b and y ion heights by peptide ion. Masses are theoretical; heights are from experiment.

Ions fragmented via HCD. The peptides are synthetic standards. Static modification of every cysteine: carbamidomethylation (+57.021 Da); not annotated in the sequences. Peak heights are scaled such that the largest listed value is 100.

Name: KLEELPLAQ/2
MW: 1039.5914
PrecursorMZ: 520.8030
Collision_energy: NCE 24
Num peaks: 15
147.076 100 y1+
218.114 62 y2+
242.186 2 b2+
331.198 2 y3+
355.708 19 b6++
371.229 4 b3+
412.250 7 b7++
428.250 40 y4+
447.768 16 b8++
500.271 6 b4+
541.334 6 y5+
613.356 41 b5+
710.408 5 b6+
823.492 64 b7+
894.529 86 b8+

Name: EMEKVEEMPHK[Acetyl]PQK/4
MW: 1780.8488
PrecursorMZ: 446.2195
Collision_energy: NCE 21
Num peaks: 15
147.113 5 y1+
261.090 2 b2+
340.198 7 y5++
372.224 6 y3+
388.724 43 y6++
422.217 17 y10+++
454.245 17 y7++
464.915 98 y11+++
507.929 100 y12+++
518.766 57 y8++
542.330 6 y4+
551.609 21 y13+++
583.287 48 y9++
632.821 19 y10++
776.441 8 y6+

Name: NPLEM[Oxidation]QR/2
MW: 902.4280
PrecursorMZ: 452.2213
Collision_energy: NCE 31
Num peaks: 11
175.119 33 y1+
212.103 15 b2+
303.178 19 y2+
325.187 15 b3+
346.673 2 y5++
395.200 100 y6++
450.213 24 y3+
579.255 95 y4+
692.340 44 y5+
729.324 4 b6+
789.392 19 y6+